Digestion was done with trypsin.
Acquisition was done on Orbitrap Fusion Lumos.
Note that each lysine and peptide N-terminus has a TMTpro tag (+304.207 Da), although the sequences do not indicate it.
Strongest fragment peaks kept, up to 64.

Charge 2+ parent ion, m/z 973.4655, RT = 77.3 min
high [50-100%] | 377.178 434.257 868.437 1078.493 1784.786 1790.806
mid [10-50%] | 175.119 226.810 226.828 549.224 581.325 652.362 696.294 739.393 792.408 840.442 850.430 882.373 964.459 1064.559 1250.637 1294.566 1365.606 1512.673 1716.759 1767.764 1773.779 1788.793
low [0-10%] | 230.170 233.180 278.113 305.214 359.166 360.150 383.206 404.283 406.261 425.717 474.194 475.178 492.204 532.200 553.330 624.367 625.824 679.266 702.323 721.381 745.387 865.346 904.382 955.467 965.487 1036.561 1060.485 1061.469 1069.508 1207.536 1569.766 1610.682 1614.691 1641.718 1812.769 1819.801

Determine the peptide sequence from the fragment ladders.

Precursor m/z 973.4655, charge 2+, neutral mass 1944.916 Da.

y series, C-terminal end first, starting from the mass of water plus a proton (19.018):
y1 175.119: +156.101 = R
y3 377.178: +202.059 = a gap, perhaps A + M, or C + V, or D + S
y4 492.204: +115.026 = D
y5 549.224: +57.020 = G
y6 696.294: +147.070 = F
y7 882.373: +186.079 = W
y9 1078.493: +196.120 = a gap, perhaps P + V
y10 1207.536: +129.043 = E
y11 1294.566: +87.030 = S
y12 1365.606: +71.040 = A
y13 1512.673: +147.067 = F
Mass difference, last y ion to MH+: 433.25 = E with the terminal +304.21

Start at 1.007 (a proton) and follow the b series from the N-terminus:
b1 434.257: +433.250 = E with the terminal +304.21
b2 581.325: +147.068 = F
b3 652.362: +71.037 = A
b4 739.393: +87.031 = S
b5 868.437: +129.044 = E
b6 965.487: +97.050 = P
b7 1064.559: +99.072 = V
b8 1250.637: +186.078 = W
b ion 1569.766: +319.129 = an open gap
Remainder from the last b ion to MH+ minus water: 358.15 = an open gap

Combined: EFASEPVWFGD[202.059]R. These steps give only the mass of each gap.

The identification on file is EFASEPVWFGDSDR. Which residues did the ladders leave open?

- SD: calculated 202.059, observed 202.059
Total: 1944.918 Da calculated, 1944.916 Da from the precursor.

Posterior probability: 99%
Annotation: y9 1078.493; y3 377.178; b5 868.437; b1 434.257; y13 1512.673; y1 175.119; b7 1064.559; b3 652.362; b2 581.325; y12 1365.606; y11 1294.566; y7 882.373; b4 739.393; y5 549.224; precursor-H2O(2+) 964.459; y6 696.294; b5-H2O 850.430; b8 1250.637; a5 840.442; intact tag 305.214; b11 1569.766; a1 406.261; y10 1207.536; b6 965.487; a7 1036.561; a3 624.367; y9-NH3 1061.469; y6-NH3 679.266; y7-NH3 865.346; a2 553.330; b4-H2O 721.381; y4 492.204; y4-NH3 475.178; y3-NH3 360.150; int. PVWFGD 702.323; int. PVW 383.206; y5-NH3 532.200; y9-H2O 1060.485; y3-H2O 359.166; y4-H2O 474.194